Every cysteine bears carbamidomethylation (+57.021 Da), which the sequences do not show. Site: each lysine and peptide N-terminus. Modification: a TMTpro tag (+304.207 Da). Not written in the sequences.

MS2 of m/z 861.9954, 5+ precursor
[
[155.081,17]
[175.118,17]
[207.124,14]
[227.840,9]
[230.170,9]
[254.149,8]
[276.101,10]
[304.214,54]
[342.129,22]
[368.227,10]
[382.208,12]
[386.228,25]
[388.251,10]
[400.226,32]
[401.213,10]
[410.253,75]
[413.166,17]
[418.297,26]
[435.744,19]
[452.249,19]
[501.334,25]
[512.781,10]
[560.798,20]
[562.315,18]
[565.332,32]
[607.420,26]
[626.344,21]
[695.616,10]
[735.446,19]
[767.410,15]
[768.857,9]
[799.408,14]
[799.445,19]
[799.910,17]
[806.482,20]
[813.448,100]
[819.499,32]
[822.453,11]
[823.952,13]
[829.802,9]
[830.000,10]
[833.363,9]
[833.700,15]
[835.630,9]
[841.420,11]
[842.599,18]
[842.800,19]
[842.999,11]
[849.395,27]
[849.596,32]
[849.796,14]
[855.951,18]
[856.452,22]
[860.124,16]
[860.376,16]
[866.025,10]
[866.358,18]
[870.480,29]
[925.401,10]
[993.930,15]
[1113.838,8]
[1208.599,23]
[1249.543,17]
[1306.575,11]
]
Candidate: M(ox)LPHAPGVQM(ox)QAIPEDAVHEDS(ph)GDEDGEDPDKR - 99%
Modified residues: oxidation on M1, oxidation on M10 and phosphorylation on S22
Monoisotopic mass: 4304.9488 Da
Share of listed intensity explained: 59%
Cleavages seen: 15 of 32
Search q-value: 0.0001
Protein: Histone deacetylase 2 (HDAC2, Q92769)
Protein positions: 373-405
Protein's organism: Homo sapiens
Measured neutral mass: 4304.941 Da
Fragment ions:
175.118 → y1
607.420 → y2
304.214 → y2++
819.499 → y4
410.253 → y4++
560.798 → y7++
768.857 → y11++
695.616 → y15+++
866.025 → y20+++
452.249 → b1
565.332 → b2
799.445 → b4
400.226 → b4++
870.480 → b5
435.744 → b5++
512.781 → b7++
562.315 → b8++
626.344 → b9++
799.408 → b12++
855.951 → b13++
925.401 → y14-H3PO4++
993.930 → y15-H3PO4++
1249.543 → y20-H3PO4++
501.334 → b2-CH4SO
735.446 → b4-CH4SO
806.482 → b5-CH4SO
155.081 → PG internal
254.149 → PGV internal
276.101 → QM(ox) internal
342.129 → PED internal
382.208 → PGVQ internal
413.166 → PEDA internal
799.910 → b12++ isotope
856.452 → b13++ isotope
866.358 → y20+++ isotope

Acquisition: This one is from Homo sapiens. Conditions of this sample: method: TMTpro 18-plex, Orbitrap HCD MS2. The digest was prepared with trypsin. Dissociation method: HCD.